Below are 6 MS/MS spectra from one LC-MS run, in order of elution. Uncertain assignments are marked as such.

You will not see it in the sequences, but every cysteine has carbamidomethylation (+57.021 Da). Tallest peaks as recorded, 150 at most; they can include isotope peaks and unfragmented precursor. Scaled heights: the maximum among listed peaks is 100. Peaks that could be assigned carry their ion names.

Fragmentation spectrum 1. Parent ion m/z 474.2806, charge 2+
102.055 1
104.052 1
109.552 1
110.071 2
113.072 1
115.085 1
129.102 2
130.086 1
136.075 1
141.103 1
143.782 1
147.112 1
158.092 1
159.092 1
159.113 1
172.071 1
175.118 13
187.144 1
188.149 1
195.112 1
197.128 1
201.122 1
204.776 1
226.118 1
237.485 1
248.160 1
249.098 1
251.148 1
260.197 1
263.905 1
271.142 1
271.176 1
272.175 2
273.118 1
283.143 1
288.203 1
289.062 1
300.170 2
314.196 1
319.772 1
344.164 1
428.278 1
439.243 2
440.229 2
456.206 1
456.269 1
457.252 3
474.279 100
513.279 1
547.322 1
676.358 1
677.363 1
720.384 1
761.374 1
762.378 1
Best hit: no peptide assigned

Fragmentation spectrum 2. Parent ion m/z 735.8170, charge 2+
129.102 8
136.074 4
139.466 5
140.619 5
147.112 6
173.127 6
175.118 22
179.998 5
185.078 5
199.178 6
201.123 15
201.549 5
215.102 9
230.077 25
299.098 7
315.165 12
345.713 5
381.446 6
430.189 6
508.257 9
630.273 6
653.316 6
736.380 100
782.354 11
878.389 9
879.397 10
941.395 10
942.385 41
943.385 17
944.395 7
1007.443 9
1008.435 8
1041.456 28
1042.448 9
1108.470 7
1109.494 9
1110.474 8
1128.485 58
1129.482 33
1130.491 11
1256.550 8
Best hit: no confident match

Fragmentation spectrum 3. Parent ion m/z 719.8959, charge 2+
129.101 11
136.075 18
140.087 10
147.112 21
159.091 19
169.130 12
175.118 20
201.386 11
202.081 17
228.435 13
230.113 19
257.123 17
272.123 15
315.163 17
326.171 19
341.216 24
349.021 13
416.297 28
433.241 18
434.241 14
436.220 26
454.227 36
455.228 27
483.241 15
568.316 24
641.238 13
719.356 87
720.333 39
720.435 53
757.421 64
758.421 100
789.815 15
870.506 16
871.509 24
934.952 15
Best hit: unidentified

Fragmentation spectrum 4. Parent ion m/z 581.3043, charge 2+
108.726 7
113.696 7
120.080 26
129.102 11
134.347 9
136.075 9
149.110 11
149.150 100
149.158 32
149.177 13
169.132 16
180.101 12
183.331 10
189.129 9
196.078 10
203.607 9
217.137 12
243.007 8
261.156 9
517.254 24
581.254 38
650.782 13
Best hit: no peptide assigned

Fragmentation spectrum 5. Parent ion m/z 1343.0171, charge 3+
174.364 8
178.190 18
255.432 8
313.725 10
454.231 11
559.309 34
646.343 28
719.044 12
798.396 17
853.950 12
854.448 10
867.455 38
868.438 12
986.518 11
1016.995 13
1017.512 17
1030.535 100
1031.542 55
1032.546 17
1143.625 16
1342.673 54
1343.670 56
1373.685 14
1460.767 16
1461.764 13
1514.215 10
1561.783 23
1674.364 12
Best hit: none found
Seems to contain ions of: SKPSEPIQPVNTWEISSLPSSTVTSETLPSSLSPSVEK, 3+, precursor 1342.68. Ions: y5 559.31, y6 646.34, b8 867.46, y10 1030.54, y11 1143.63

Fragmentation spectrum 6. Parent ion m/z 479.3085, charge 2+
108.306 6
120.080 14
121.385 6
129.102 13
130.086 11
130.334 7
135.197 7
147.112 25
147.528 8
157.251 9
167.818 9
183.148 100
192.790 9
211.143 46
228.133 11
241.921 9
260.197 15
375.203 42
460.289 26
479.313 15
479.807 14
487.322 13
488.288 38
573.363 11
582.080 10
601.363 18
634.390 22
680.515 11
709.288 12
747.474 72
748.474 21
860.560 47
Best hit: not identified

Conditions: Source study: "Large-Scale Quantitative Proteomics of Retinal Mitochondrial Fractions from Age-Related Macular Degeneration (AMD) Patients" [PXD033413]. organism=Homo sapiens. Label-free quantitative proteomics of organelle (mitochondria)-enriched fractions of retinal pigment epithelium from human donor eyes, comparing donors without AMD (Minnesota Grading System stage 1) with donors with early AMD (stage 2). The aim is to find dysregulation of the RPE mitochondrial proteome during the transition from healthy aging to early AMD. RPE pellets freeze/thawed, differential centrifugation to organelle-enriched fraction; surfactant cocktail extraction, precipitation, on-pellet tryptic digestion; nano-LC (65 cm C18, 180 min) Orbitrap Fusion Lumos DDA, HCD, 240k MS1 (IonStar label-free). The sample: material: retinal pigment epithelium, organelle-enriched fraction; clinical group: early AMD (Minnesota Grading System stage 2). Protease used: trypsin. These spectra were measured on Orbitrap Fusion Lumos.